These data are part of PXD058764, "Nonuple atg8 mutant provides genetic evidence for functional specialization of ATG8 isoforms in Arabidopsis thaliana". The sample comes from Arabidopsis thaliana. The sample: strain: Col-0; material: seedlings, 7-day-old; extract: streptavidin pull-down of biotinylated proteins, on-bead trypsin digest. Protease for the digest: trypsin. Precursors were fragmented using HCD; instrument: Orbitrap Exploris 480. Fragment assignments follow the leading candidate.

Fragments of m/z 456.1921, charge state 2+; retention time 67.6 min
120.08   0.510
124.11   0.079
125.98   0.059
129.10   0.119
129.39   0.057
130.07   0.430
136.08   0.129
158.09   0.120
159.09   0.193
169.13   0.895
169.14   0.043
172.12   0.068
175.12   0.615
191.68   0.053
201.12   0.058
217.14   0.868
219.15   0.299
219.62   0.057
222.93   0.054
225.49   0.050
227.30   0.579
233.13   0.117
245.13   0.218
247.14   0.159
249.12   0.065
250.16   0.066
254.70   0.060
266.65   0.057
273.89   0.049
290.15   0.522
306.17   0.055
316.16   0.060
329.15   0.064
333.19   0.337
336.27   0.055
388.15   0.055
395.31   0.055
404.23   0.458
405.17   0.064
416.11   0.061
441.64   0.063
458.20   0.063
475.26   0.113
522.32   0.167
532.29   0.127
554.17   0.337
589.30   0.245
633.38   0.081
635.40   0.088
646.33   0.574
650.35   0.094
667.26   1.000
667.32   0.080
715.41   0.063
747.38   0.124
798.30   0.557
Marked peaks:
- 175.12: y1
- 290.15: y2
- 405.17: y3
- 554.17: y4
- 667.26: y5
- 798.30: y6
- 245.13: b2
- 158.09: y1-17
- 388.15: y3-17
- 217.14: a2
Candidates: {"IMLC(+45.99)DDR": "99%"}
Modified residues: methylthio (MMTS) blocking on C4 | Precursor error: -1.6 ppm | Matched intensity: 37% | Backbone bonds with an ion: 6 of 6